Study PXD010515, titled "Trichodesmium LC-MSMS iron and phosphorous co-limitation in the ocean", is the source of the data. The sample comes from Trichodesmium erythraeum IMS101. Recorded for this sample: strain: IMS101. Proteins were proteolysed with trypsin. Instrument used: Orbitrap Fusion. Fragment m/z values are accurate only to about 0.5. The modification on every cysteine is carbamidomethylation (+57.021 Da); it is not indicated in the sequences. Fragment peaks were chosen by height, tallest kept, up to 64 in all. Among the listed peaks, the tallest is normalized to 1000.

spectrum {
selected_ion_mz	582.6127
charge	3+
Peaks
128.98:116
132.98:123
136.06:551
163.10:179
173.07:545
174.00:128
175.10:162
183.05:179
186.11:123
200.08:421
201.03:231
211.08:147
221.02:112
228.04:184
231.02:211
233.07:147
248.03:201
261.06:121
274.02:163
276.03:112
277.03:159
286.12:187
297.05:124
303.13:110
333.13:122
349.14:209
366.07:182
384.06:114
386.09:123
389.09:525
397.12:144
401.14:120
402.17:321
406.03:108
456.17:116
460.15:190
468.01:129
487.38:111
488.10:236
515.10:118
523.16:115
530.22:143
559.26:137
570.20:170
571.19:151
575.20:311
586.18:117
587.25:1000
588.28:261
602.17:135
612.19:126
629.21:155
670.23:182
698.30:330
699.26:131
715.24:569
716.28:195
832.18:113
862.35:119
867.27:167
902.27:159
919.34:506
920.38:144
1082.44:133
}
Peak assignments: immonium Y 136.06 | y1 175.10 | a2 200.08 | b2 228.04 | y2-NH3 286.12 | y2 303.13 | y3 402.17 | y8 2+ 460.15 | y4 530.22 | y5-NH3 570.20 | y5 587.25 | y5 13C 588.28 | y6-NH3 698.30 | y6-NH3 13C 699.26 | y6 715.24 | y6 13C 716.28 | y7 862.35 | y8 919.34 | y8 13C 920.38 | y9 1082.44
Match: NLGDTYYGFQGQVQR
Confidence: 99%
Elemental formula: C77H112N22O25
Calculated mass: 1744.8169 Da
Explained intensity: 44%
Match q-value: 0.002
Organism: Trichodesmium erythraeum
Neutral mass: 1744.816 Da
Residues whose order the peaks leave open: N1-L2, G3-Y6